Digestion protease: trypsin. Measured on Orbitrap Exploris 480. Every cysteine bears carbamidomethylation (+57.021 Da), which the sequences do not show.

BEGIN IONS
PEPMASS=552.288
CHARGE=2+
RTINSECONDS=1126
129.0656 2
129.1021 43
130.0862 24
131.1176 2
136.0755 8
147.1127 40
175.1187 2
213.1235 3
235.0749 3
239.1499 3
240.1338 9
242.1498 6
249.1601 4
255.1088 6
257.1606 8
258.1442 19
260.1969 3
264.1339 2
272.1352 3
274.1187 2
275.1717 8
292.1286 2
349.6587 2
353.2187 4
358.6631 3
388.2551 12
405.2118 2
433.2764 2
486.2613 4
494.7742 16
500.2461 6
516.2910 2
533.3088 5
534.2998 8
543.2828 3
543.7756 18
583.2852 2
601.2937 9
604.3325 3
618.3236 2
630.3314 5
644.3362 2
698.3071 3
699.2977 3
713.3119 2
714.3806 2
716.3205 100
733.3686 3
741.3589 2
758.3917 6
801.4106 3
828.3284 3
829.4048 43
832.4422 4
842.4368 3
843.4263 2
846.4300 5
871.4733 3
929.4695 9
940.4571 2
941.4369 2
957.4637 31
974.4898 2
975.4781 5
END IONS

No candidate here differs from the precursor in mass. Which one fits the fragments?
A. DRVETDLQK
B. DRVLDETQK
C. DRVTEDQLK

DRVETDLQK, listed as A. Ion types: b and y; matched: 14 for A, 8 for B and 11 for C.

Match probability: 99%
Labelled peaks:
ion	m/z
y1-H2O	129.1021
y1-NH3	130.0862
y1	147.1127
LQ internal	242.1498
b2-NH3	255.1088
y2-H2O	257.1606
y2-NH3	258.1442
b2	272.1352
y2	275.1717
b6-H2O++	349.6587
b6++	358.6631
y3	388.2551
y8++	494.7742
b4	500.2461
prec-H2O++	543.2828
prec-NH3++	543.7756
b5-H2O	583.2852
b5	601.2937
y5	604.3325
b6-H2O	698.3071
b6-NH3	699.2977
b6	716.3205
y6	733.3686
a7	801.4106
b7	829.4048
y7	832.4422
a8	929.4695
b8	957.4637
Apparently also in the isolation window: M[Oxidation]SLQNNGVAR [z=2] - y1 175.1187, b2 235.0749, y5 516.2910, y6 630.3314, y7 758.3917, y8 871.4733